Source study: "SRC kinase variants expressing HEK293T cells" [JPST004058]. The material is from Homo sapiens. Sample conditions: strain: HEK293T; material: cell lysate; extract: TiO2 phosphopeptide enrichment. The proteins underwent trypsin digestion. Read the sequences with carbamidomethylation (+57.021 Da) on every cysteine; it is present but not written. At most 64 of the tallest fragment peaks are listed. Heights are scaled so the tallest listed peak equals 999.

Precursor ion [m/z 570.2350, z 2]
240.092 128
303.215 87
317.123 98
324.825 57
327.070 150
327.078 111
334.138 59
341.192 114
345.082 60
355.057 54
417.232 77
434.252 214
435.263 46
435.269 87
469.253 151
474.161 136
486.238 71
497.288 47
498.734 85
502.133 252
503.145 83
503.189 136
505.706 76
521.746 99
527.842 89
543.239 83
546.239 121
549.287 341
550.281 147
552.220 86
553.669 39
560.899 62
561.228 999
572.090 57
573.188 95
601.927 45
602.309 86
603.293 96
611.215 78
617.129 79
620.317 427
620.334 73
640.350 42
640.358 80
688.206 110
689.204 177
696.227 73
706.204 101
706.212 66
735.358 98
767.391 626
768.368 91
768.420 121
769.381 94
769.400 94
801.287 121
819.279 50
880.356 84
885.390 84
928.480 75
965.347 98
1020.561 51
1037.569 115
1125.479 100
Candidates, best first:
1. EY[Phospho]FADMKR | 99%
Formula: C47H71N12O17PS
Error: +3.2 ppm
Bonds covered: 7 of 7
From protein: DNA topoisomerase 2-alpha (TOP2A, P11388)
Taxon: Homo sapiens
Neutral mass: 1138.455 Da
Order not fixed by the main ion series: none
What each peak is:
240.092 128 n/a
303.215 87 y2
317.123 98 n/a
324.825 57 n/a
327.070 150 n/a
327.078 111 n/a
334.138 59 FAD internal
341.192 114 n/a
345.082 60 a2
355.057 54 n/a
417.232 77 y3-NH3
434.252 214 y3
435.263 46 n/a
435.269 87 n/a
469.253 151 n/a
474.161 136 n/a
486.238 71 n/a
497.288 47 n/a
498.734 85 n/a
502.133 252 b3-H2O
503.145 83 n/a
503.189 136 n/a
505.706 76 y7 2+
521.746 99 n/a
527.842 89 n/a
543.239 83 n/a
546.239 121 n/a
549.287 341 y4
550.281 147 n/a
552.220 86 n/a
553.669 39 n/a
560.899 62 n/a
561.228 999 prec-H2O 2+
572.090 57 n/a
573.188 95 n/a
601.927 45 n/a
602.309 86 y5-H2O
603.293 96 y5-NH3
611.215 78 n/a
617.129 79 n/a
620.317 427 y5
620.334 73 n/a
640.350 42 n/a
640.358 80 n/a
688.206 110 b5-H2O
689.204 177 n/a
696.227 73 n/a
706.204 101 n/a
706.212 66 b5
735.358 98 n/a
767.391 626 y6
768.368 91 n/a
768.420 121 n/a
769.381 94 n/a
769.400 94 n/a
801.287 121 n/a
819.279 50 n/a
880.356 84 n/a
885.390 84 n/a
928.480 75 n/a
965.347 98 b7
1020.561 51 n/a
1037.569 115 n/a
1125.479 100 n/a